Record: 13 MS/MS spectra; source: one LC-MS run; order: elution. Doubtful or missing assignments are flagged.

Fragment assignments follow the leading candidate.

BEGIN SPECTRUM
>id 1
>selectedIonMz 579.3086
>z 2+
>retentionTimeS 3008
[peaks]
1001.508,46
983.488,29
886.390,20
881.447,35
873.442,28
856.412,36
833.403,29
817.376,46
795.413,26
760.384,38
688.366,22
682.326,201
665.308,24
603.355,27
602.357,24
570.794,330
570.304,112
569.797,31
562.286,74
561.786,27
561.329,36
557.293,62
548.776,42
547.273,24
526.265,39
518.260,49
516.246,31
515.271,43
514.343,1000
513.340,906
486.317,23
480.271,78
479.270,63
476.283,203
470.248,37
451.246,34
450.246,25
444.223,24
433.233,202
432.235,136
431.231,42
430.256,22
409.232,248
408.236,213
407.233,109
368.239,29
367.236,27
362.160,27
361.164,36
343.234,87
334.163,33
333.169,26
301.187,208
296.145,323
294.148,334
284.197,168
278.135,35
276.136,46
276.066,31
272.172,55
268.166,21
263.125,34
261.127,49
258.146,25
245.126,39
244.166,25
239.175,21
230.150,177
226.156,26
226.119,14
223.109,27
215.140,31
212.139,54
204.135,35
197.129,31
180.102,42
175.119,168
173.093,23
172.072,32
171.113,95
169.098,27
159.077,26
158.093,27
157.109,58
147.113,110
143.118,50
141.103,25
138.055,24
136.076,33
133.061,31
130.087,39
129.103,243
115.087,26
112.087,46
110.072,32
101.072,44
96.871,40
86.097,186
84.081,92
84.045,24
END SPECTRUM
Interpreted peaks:
y1 175.119
y4 476.283
y6 688.366
y8 873.442
y9 1001.508
b4 470.248
b6 682.326
b7 795.413
b9 983.488
y1-H2O 157.109
y1-NH3 158.093
y2-NH3 245.126
y8-NH3 856.412
b6-NH3 665.308
precursor-H2O^2 570.304
precursor-NH3^2 570.794
Q-NH3 immonium 84.045
L/I immonium 86.097
Q immonium 101.072
R-NH3 immonium 112.087
Best candidate: RQANPDLTSR
How sure: 75%

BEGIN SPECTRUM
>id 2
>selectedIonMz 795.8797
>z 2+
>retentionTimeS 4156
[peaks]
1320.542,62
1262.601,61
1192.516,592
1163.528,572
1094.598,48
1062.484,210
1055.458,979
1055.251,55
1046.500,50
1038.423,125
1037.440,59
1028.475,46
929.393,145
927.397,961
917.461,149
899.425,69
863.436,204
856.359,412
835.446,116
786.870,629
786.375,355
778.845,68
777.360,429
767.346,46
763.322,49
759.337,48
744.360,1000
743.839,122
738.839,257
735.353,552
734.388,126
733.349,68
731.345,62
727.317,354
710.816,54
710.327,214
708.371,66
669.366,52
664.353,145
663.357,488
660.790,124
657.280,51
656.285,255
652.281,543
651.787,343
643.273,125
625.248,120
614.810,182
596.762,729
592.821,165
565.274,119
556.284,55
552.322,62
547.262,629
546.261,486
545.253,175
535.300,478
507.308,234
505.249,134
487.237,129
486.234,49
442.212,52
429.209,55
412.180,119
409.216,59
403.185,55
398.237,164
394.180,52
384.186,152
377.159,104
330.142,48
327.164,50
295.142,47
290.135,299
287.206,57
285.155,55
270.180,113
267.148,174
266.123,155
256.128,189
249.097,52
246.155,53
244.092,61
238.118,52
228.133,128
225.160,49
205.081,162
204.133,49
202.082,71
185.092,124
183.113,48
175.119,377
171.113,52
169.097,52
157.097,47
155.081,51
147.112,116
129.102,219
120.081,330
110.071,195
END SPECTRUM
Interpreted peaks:
y1 175.119
y2 246.155
y3 409.216
y5 656.285
y6 727.317
y7 856.359
y8 927.397
y9 1055.458
y10 1192.516
y10^2 596.762
y11^2 660.790
y12^2 710.327
y13^2 738.839
b2 171.113
b3 270.180
b4 398.237
b5 535.300
b6 663.357
b7 734.388
b8 863.436
y9-H2O 1037.440
y9-NH3 1038.423
y11-H2O^2 651.787
y11-NH3^2 652.281
b11-H2O 1163.528
a8 835.446
precursor-H2O^2 786.375
precursor-NH3^2 786.870
int(GV-CO) 129.102
int(GV) 157.097
int(VQ) 228.133
int(QH) 266.123
int(GVQ) 285.155
int(QHQ) 394.180
H immonium 110.071
Best candidate: LGVQHQAEASC[+57.0215]YAR with an M+1 precursor
How sure: 99%
Theoretical neutral mass: 1588.7416 Da | Matched intensity: 54% | Order not shown by the fragments: S10-C11

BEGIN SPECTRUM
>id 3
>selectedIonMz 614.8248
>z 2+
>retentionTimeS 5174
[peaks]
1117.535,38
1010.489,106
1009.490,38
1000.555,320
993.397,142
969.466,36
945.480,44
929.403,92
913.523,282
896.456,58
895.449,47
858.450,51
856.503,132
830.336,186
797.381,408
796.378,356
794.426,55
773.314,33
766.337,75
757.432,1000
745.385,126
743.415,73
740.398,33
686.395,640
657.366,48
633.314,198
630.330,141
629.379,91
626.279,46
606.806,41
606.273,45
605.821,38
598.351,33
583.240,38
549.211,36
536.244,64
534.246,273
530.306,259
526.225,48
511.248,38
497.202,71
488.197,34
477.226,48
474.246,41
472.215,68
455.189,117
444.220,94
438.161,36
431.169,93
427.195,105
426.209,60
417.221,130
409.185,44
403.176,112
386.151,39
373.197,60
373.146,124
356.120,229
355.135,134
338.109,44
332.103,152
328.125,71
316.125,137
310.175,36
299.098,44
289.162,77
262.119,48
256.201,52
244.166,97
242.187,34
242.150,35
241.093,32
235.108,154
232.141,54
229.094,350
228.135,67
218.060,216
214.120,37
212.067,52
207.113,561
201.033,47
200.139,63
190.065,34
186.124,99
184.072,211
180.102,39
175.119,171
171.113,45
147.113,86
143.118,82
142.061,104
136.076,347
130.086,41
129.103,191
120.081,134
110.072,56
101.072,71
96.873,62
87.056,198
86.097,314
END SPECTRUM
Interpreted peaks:
y1 175.119
y2 289.162
y3 417.221
y4 530.306
y5 629.379
y6 686.395
y7 757.432
y8 856.503
y9 913.523
y10 1000.555
b2 229.094
b3 316.125
b4 373.146
b5 472.215
b2-NH3 212.067
b3-NH3 299.098
b4-H2O 355.135
b4-NH3 356.120
b5-NH3 455.189
b6-NH3 526.225
a1 87.056
a5 444.220
precursor-H2O^2 605.821
int(VA-CO) 143.118
int(VA) 171.113
int(GVA) 228.135
int(IQ) 242.150
L/I immonium 86.097
Q immonium 101.072
Best candidate: [+57.0215]-GNSGVAGVIQNR
How sure: 60%

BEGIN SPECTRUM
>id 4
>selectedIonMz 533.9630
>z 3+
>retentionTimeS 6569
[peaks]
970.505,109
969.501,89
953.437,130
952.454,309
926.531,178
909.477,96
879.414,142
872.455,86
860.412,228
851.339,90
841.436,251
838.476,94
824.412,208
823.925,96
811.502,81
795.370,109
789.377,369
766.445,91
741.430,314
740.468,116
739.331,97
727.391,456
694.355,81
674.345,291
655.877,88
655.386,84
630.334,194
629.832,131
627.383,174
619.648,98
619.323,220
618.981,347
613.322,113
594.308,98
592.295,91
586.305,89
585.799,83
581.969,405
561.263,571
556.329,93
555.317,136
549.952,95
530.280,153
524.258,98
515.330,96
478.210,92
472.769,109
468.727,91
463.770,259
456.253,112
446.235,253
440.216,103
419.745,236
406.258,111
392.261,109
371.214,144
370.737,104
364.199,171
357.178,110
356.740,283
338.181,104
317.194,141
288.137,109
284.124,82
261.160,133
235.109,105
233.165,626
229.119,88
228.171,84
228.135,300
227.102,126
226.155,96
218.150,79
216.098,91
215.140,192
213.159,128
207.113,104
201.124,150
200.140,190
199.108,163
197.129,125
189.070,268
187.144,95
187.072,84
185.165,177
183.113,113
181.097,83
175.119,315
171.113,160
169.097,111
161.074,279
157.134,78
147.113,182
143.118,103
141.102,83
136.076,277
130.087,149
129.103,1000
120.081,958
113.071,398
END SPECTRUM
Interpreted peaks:
y1 175.119
y3 317.194
y4 446.235
y5 561.263
y6 674.345
y7 789.377
y8 860.412
b5 627.383
b6 740.468
b6^2 370.737
b7 811.502
b7^2 406.258
b8 926.531
b8^2 463.770
y13-H2O^2 727.391
Best candidate: KLK[+57.0215]EALADLDEAAR
How sure: 50%
Not ruled out: KLKE[+57.0215]ALADLDEAAR, probability 15%
The fragments leave the site open.

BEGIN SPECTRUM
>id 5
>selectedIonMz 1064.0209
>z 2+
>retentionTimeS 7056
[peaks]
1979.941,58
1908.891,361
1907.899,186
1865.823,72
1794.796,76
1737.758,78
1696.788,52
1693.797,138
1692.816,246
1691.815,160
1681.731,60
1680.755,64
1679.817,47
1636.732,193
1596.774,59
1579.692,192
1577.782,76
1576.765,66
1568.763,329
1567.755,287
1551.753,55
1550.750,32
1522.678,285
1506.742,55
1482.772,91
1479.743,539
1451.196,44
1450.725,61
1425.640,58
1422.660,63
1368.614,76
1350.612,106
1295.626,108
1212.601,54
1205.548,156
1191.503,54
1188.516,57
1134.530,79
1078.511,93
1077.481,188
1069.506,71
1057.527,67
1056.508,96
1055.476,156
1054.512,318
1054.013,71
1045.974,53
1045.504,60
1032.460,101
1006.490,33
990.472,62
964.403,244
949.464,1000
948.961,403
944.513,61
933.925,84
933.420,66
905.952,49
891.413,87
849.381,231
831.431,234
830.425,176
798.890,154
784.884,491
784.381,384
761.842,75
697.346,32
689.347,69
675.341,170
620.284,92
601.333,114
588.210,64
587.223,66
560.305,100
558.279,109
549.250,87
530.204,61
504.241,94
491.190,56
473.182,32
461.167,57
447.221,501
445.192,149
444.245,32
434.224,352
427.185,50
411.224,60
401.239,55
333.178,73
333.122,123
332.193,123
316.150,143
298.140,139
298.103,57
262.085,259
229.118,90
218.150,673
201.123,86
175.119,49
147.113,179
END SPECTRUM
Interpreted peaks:
y1 147.113
y2 218.150
y3 333.178
y4 434.224
y5 549.250
y6 620.284
y8 830.425
y10 1056.508
y11 1212.601
y14 1567.755
y15 1696.788
y17^2 948.961
y18^2 1006.490
b2 229.118
b3 316.150
b5 558.279
b7 784.381
b9 1069.506
b11 1295.626
b14 1576.765
b15 1691.815
b17 1907.899
y14-NH3 1550.750
b3-H2O 298.140
b4-H2O 411.224
a2 201.123
precursor-H2O^2 1054.013
precursor-NH3^2 1054.512
int(DSLE) 445.192
y8 isotope 831.431
y17^2 isotope 949.464
y14-NH3 isotope 1551.753
y14 isotope 1568.763
b14 isotope 1577.782
b15 isotope 1692.816
b17 isotope 1908.891
Best candidate: IDSLEPEERPEPLADTDAK with an M+2 precursor
How sure: 99%
Theoretical neutral mass: 2124.0223 Da | Matched intensity: 49% | Order not shown by the fragments: P6-E7, P10-E11, P12-L13

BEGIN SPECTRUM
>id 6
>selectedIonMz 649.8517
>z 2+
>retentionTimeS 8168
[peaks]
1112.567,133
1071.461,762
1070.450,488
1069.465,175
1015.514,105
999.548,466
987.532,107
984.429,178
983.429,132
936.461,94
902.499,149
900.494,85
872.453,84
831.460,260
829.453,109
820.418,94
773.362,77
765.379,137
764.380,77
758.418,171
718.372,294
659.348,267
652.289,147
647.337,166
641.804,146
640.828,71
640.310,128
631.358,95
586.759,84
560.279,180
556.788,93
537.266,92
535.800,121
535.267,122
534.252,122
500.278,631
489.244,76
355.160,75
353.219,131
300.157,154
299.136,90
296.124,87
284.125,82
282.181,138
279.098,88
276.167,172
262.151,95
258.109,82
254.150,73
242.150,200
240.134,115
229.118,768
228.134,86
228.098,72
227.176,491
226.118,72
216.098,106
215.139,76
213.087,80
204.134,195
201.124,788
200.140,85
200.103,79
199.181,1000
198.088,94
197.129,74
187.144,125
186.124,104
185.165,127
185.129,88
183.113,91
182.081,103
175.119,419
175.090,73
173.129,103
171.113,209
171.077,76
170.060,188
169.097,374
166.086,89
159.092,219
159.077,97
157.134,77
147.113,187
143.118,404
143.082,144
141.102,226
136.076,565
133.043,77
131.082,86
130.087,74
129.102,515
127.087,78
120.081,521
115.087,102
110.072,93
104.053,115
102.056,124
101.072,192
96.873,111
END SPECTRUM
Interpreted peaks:
y1 147.113
y2 204.134
y5 534.252
y6 647.337
y7 718.372
y8 831.460
y9 902.499
y10 999.548
y10^2 500.278
y11^2 535.800
b2 229.118
b3 300.157
y1-H2O 129.102
y1-NH3 130.087
y2-H2O 186.124
a2 201.124
int(APA) 240.134
int(IAP) 282.181
int(IAPA) 353.219
Best candidate: DIAPALALNTN[+0.9840]GK
How sure: 85%
Not ruled out: DIAPALALN[+0.9840]TNGK, probability 10%
The fragments leave the site open.
Theoretical neutral mass: 1297.6878 Da | Precursor error: +0.8 ppm | Matched intensity: 29% | Order not shown by the fragments: D1-I2, N9-N11

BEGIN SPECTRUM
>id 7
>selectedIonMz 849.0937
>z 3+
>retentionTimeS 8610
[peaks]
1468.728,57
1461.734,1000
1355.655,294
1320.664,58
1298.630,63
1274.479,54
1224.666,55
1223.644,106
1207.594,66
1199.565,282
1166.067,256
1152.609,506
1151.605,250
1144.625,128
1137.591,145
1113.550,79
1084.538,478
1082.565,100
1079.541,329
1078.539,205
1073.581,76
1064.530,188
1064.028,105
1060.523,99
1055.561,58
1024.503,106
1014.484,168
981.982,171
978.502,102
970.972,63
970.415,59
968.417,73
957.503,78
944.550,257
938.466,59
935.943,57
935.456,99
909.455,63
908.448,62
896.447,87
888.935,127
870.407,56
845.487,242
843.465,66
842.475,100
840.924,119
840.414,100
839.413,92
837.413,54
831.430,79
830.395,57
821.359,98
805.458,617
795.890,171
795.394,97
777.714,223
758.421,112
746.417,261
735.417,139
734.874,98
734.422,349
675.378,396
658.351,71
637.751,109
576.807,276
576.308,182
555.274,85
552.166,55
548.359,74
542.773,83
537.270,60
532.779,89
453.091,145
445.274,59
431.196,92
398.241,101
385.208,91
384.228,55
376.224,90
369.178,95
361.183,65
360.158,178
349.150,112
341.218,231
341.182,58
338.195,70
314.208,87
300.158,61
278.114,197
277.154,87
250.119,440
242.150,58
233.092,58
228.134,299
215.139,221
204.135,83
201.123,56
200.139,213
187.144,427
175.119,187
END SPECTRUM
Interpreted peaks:
y1 175.119
y6 675.378
y6^2 338.195
y7 746.417
y8 845.487
y9 944.550
y16^2 888.935
y17^2 938.466
y18^2 981.982
y22^2 1166.067
y22^3 777.714
b2 215.139
y6-NH3 658.351
a2 187.144
Best candidate: TLPDGVSVSQDN[+0.9840]NC[+57.0215]IVVAPSTSKR
How sure: 45%
Not ruled out: TLPDGVSVSQDNN[+0.9840]C[+57.0215]IVVAPSTSKR, probability 35%; TLPDGVSVSQ[+0.9840]DNNC[+57.0215]IVVAPSTSKR, probability 5%
The fragments leave the site open.

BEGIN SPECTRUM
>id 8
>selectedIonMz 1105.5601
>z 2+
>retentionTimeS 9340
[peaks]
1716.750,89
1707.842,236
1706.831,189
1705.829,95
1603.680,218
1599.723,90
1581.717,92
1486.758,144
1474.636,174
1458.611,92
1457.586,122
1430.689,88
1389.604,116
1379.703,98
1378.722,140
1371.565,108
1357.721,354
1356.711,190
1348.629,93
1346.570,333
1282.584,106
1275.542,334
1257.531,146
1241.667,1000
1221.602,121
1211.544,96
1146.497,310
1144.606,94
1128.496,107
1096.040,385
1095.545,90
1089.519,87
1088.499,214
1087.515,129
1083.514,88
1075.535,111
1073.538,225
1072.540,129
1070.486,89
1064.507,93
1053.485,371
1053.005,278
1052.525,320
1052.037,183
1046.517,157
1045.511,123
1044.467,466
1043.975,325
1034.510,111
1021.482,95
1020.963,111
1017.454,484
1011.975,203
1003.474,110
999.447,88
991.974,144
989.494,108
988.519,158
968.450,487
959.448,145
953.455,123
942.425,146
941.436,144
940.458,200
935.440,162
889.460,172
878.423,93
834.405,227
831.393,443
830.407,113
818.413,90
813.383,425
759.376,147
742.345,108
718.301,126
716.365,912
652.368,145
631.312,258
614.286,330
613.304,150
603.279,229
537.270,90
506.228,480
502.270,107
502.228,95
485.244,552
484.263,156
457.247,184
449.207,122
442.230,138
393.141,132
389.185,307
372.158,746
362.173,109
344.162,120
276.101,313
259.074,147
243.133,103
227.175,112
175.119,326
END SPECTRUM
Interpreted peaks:
y1 175.119
y7 818.413
y8 889.460
y9 988.519
y11 1144.606
y12 1241.667
y13 1378.722
y15^2 834.405
y17^2 935.440
y18^2 991.974
b2 227.175
b7 831.393
b8 968.450
b11 1221.602
b7-H2O 813.383
a8 940.458
precursor-H2O^2 1096.040
Best candidate: LLISDC[+57.0215]EHPGVVAAC[+57.0215]VELAR with an M+1 precursor
How sure: 99%
Theoretical neutral mass: 2208.1031 Da | Matched intensity: 23% | Order not shown by the fragments: S4-D5, C6-E7, G10-V11, A14-A19

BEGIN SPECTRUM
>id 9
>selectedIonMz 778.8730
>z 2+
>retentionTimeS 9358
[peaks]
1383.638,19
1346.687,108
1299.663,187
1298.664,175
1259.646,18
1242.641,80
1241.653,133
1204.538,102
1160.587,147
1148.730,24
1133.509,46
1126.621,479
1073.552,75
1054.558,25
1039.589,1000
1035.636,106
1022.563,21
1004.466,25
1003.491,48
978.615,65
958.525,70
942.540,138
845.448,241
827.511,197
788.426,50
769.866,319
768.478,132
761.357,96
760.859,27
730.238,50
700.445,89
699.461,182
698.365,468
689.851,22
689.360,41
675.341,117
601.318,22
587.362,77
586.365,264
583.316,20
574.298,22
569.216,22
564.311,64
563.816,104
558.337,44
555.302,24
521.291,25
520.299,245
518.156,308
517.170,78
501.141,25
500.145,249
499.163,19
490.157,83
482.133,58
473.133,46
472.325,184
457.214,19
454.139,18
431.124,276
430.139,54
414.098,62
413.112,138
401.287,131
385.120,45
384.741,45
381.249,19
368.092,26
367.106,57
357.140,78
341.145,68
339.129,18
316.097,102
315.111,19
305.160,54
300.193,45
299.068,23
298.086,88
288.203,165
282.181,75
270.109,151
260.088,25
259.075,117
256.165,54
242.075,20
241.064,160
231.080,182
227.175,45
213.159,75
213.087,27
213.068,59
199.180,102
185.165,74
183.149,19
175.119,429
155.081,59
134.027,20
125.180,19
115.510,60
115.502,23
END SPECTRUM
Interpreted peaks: no assignments
Best candidate: none found

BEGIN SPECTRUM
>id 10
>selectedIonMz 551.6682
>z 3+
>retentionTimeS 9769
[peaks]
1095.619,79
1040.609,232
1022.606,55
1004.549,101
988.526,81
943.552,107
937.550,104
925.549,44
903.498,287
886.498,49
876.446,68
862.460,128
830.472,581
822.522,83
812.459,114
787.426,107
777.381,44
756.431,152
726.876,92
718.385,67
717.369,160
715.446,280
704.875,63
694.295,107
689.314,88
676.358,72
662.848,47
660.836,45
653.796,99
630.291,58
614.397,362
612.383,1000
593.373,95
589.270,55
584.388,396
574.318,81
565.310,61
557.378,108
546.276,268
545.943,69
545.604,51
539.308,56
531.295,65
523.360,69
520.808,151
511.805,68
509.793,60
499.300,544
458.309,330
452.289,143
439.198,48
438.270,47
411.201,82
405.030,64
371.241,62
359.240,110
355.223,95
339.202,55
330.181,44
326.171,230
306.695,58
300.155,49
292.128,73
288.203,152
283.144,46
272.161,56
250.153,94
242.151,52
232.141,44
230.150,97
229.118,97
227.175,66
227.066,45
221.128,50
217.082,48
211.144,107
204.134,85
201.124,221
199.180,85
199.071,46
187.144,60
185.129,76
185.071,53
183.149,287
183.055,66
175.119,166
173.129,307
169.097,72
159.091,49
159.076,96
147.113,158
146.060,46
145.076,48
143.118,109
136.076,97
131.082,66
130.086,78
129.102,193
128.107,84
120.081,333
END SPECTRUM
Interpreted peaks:
y1 175.119
y2 288.203
y3 359.240
y4 458.309
y5 557.378
y6 614.397
y7 715.446
y8 830.472
y9 943.552
y10 1040.609
y10^2 520.808
b3 371.241
b4 499.300
b4^2 250.153
b5 612.383
b5^2 306.695
b6^2 355.223
b7 822.522
b8 937.550
b10 1095.619
y8-H2O 812.459
y9-H2O 925.549
y10-H2O 1022.606
y10-H2O^2 511.805
b10-H2O^2 539.308
a5 584.388
int(TG-CO) 131.082
int(TG) 159.076
int(IP-CO) 183.149
int(AL) 185.129
int(DT-H2O) 199.071
int(ID-CO) 201.124
int(IP) 211.144
int(DT) 217.082
int(ID) 229.118
int(LQ) 242.151
int(PID) 326.171
int(QIP) 339.202
int(LQIP) 452.289
Best candidate: RTLQIPIDTGVVALR with an M+1 precursor
How sure: 99%
Theoretical neutral mass: 1650.9781 Da | Matched intensity: 56% | Order not shown by the fragments: R1-L3

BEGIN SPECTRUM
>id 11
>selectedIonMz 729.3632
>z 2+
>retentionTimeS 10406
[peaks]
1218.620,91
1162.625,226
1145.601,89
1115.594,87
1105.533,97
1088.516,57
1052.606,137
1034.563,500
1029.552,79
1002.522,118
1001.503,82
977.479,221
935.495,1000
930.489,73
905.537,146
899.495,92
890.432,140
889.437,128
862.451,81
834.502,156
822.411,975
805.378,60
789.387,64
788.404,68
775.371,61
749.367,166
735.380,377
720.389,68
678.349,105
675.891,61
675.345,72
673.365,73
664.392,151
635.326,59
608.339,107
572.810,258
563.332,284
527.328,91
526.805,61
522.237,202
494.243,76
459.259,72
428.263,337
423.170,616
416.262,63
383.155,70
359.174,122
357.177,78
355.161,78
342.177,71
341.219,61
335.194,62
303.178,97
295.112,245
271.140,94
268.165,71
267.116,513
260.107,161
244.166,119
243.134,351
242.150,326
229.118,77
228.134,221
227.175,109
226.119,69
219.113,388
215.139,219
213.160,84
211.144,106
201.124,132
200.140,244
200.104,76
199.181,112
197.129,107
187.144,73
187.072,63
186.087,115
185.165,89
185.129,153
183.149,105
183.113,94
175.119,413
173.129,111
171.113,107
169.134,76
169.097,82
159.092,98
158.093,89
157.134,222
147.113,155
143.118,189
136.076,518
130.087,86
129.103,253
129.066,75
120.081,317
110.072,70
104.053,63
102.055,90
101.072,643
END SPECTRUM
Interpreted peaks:
y1 175.119
y2 303.178
y3 416.262
y4 563.332
y6 735.380
y7 822.411
y8 935.495
y9 1034.563
y10 1162.625
b2 295.112
b3 423.170
b4 522.237
b5 635.326
y1-NH3 158.093
y7-NH3 805.378
y10-NH3 1145.601
y10-H2O^2 572.810
a2 267.116
a4 494.243
int(LS-CO) 173.129
int(LS-H2O) 183.113
int(VL-CO) 185.165
int(QV-CO) 200.140
int(LS) 201.124
int(VL) 213.160
int(QV) 228.134
int(LQ) 242.150
int(MQ) 260.107
int(QVL) 341.219
int(MQV) 359.174
Q immonium 101.072
M immonium 104.053
F immonium 120.081
Y immonium 136.076
Best candidate: YMQVLSGDFLQR with an M+1 precursor
How sure: 90%
Theoretical neutral mass: 1455.7180 Da | Matched intensity: 55% | Order not shown by the fragments: Y1-M2, G7-D8

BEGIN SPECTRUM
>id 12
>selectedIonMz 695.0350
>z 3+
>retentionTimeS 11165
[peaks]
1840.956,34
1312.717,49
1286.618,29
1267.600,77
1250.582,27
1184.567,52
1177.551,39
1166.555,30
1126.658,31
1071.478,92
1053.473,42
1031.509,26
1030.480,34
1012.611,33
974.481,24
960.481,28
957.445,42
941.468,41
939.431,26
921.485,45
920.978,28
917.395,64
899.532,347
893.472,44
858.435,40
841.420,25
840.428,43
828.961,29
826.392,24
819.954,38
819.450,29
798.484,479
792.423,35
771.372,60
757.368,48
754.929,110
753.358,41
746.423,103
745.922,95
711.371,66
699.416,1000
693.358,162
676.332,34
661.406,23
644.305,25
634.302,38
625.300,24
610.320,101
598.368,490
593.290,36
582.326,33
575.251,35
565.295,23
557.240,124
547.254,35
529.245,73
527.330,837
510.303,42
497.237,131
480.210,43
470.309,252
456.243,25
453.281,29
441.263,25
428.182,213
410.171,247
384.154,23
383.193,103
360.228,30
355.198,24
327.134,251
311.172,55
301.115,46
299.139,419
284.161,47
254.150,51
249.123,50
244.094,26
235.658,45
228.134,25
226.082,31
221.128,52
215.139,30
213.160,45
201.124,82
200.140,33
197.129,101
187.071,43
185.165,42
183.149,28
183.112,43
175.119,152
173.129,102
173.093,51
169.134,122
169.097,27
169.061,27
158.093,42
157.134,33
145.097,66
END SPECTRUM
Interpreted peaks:
y1 175.119
y4 470.309
y4^2 235.658
y5 527.330
y6 598.368
y7 699.416
y8 798.484
y9 899.532
y10 1012.611
y11 1126.658
y13 1312.717
y15^2 754.929
b2 327.134
b3 428.182
b4 575.251
b6 771.372
b8 957.445
b9 1071.478
b10 1184.567
y1-NH3 158.093
y4-NH3 453.281
y5-NH3 510.303
y9-H2O^2 441.263
y15-H2O^2 745.922
y16-H2O^2 819.450
y16-NH3^2 819.954
b3-H2O 410.171
b4-H2O 557.240
b6-H2O 753.358
b8-H2O 939.431
b9-H2O 1053.473
b10-H2O 1166.555
b11-H2O 1267.600
a2 299.139
a4 547.254
int(TA-CO) 145.097
int(GE-H2O) 169.061
int(PV-CO) 169.134
int(TA) 173.093
int(TV-CO) 173.129
int(TV-H2O) 183.112
int(GE) 187.071
int(PV) 197.129
int(NL-CO) 200.140
int(TV) 201.124
int(LT) 215.139
int(TF-CO) 221.128
int(EN-H2O) 226.082
int(NL) 228.134
int(EN) 244.094
int(TF) 249.123
int(PVG) 254.150
int(GEN) 301.115
int(PVGE) 383.193
int(PVGEN) 497.237
int(PVGENL) 610.320
y15-H2O^2 isotope 746.423
Best candidate: YYTFPVGENLTVTAGPVVR
How sure: 99%
Theoretical neutral mass: 2082.0786 Da | Precursor error: +2.2 ppm | Matched intensity: 81% | Order not shown by the fragments: P5-V6, G7-E8, P16-V18

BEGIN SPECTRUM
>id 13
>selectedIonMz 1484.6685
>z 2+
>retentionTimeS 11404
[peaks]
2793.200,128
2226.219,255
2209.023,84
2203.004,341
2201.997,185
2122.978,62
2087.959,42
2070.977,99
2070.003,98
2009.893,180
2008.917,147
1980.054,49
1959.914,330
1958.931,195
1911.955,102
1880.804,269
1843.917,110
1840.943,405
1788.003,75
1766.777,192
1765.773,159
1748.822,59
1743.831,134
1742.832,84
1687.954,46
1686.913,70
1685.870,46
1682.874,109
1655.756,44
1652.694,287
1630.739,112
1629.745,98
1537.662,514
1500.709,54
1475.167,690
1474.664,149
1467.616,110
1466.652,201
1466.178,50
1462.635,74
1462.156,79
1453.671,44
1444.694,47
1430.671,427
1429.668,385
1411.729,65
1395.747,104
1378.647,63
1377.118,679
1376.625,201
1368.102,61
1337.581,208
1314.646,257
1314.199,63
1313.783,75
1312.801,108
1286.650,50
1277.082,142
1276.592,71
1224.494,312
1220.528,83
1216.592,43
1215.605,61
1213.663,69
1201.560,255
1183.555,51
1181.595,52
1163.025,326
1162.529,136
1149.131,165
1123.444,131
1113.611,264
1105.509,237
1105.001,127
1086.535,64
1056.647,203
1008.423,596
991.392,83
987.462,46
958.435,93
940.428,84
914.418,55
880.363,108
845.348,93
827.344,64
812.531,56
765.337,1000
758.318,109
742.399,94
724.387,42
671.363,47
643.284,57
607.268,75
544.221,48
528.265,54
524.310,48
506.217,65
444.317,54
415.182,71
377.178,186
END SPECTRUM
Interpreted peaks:
y3 377.178
y4 506.217
y5 607.268
y7 765.337
y8 880.363
y9 1008.423
y10 1123.444
y11 1224.494
y12 1337.581
y14 1537.662
y15 1652.694
y16 1765.773
y17 1880.804
y18 2008.917
y20 2209.023
y20^2 1105.001
y21^2 1162.529
y23^2 1276.592
y25^2 1376.625
b4 415.182
b5 528.265
b6 643.284
b7 758.318
b8 845.348
b9 958.435
b10 1086.535
b11 1201.560
b12 1314.646
b13 1429.668
b14 1500.709
b15 1629.745
b16 1742.832
b18 1958.931
b20 2201.997
y9-NH3 991.392
y25-NH3^2 1368.102
b8-H2O 827.344
b9-H2O 940.428
b11-H2O 1183.555
a12 1286.650
precursor-H2O^2 1474.664
precursor-NH3^2 1475.167
y20^2 isotope 1105.509
y21^2 isotope 1163.025
y25^2 isotope 1377.118
b13 isotope 1430.671
b15 isotope 1630.739
b16 isotope 1743.831
y16 isotope 1766.777
b20 isotope 2203.004
Best candidate: VDAELDDSLKDIDAEITDQDGTTESDR with an M+2 precursor
How sure: 99%
Theoretical neutral mass: 2965.3160 Da | Matched intensity: 68% | Order not shown by the fragments: V1-D2, A3-E4, G21-T22, S25-R27

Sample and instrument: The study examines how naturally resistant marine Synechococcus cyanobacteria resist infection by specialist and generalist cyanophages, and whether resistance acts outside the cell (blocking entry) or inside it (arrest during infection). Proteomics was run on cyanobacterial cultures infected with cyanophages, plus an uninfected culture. Recorded for this sample: organism: Synechococcus; treatment: cyanophage infection. Digested with trypsin. Instrument: Q Exactive; fragmentation: HCD.